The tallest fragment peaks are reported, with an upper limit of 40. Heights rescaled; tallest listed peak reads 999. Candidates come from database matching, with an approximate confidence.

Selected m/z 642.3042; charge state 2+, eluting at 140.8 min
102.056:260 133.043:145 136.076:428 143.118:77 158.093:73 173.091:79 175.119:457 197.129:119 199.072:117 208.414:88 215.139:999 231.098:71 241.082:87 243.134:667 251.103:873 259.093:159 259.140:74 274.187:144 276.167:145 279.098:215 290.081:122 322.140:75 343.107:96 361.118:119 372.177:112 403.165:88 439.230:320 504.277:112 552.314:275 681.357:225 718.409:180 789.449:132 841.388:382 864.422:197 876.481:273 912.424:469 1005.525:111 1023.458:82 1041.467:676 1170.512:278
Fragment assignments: 175.119 -> y1 +R; 276.167 -> y2 +T; 439.230 -> y3 +Y; 552.314 -> y4 +I; 681.357 -> y5 +E; 841.388 -> y6 +C(+57.02); 912.424 -> y7 +A; 1041.467 -> y8 +E; 1170.512 -> y9 +E; 243.134 -> b2 +IE; 372.177 -> b3 +E; 158.093 -> y1-NH3; 259.140 -> y2-NH3; 1023.458 -> y8-H2O; 215.139 -> a2; 231.098 -> int EE-CO; 241.082 -> int EE-H2O; 259.093 -> int EE; 290.081 -> int C(+57.02)E; 343.107 -> int EAC(+57.02)-H2O; 361.118 -> int EAC(+57.02); 403.165 -> int C(+57.02)EI; 102.056 -> imm E; 133.043 -> imm C(cam); 136.076 -> imm Y
Putative peptide: IEEAC(+57.02)EIYTR (prob. 0.99)
Molecular formula: C54H86N14O20S
Theoretical neutral mass: 1282.5864 Da
Mass error: +5.8 ppm
Matched intensity: 71%
Bonds covered: 9 of 9
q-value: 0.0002
Protein: NSF attachment protein alpha (NAPA, A0ABI8AB29)
Precursor neutral mass: 1282.594 Da
Order taken from the database: none

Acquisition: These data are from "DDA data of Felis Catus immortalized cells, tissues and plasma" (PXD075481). Sample: Felis catus. The sample: material: brain tissue; health: healthy. Proteins were digested with trypsin. Instrument used: Q Exactive HF. Fragmentation used: HCD.